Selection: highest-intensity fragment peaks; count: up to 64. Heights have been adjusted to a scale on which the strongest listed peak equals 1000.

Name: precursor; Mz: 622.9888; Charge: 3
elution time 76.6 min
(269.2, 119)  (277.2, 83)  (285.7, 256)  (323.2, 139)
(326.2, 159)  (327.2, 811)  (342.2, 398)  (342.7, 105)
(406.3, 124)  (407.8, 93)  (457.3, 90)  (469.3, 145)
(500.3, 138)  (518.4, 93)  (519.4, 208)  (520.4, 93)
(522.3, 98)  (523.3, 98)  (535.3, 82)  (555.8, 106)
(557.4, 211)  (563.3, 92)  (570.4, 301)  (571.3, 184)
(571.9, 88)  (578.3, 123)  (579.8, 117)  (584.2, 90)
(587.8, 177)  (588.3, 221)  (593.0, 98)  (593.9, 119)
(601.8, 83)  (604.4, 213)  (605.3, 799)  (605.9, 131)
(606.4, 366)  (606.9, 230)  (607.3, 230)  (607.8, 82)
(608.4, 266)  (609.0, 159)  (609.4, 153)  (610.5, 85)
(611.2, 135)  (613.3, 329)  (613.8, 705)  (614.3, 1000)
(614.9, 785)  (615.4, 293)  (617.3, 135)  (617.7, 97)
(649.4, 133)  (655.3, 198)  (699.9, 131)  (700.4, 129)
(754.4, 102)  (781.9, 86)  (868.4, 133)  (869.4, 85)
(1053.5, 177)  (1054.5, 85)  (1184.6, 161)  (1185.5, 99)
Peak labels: 342.2 [b3²⁺], 570.4 [b2], 285.7 [b2²⁺], 606.9 [b8²⁺], 557.4 [b7²⁺], 655.3 [y5], 1053.5 [y9], 1184.6 [y10], 469.3 [y3], 500.3 [b6²⁺], 617.3 [prec-H2O³⁺], 649.4 [y11²⁺], 868.4 [y7], 699.9 [b10²⁺], 754.4 [y6], 1185.5 [y10 13C], 593.0 [y10²⁺], 407.8 [b4²⁺], 584.2 [y4], 1054.5 [y9 13C], 869.4 [y7 13C]
Assignment: K(+304.21)HIMGQNVADYMR
Reliability: weak, 55%
Other candidates: (+304.21)-KHIMGQNVADYMR (weak, 40%)
The doubt is over which residue is modified.
From protein: Large ribosomal subunit protein uL18 (RPL5, P46777)
Species: Homo sapiens
Observed mass: 1865.945 Da

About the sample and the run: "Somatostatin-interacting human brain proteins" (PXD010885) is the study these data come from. Species: Homo sapiens. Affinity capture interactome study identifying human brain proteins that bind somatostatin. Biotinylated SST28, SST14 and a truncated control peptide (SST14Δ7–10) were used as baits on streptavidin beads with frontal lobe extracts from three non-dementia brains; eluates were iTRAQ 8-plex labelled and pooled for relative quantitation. Experimental condition: material: brain frontal lobe extract; clinical group: non-dementia postmortem; extract: streptavidin affinity capture eluate with biotinylated somatostatin peptide baits; mixed baits: SST28, SST14, SST14Δ7–10 control. Protease: trypsin. MS instrument: Orbitrap Fusion ETD | fragmentation: CID. Fragment masses are of low resolution, good to about 0.5 m/z.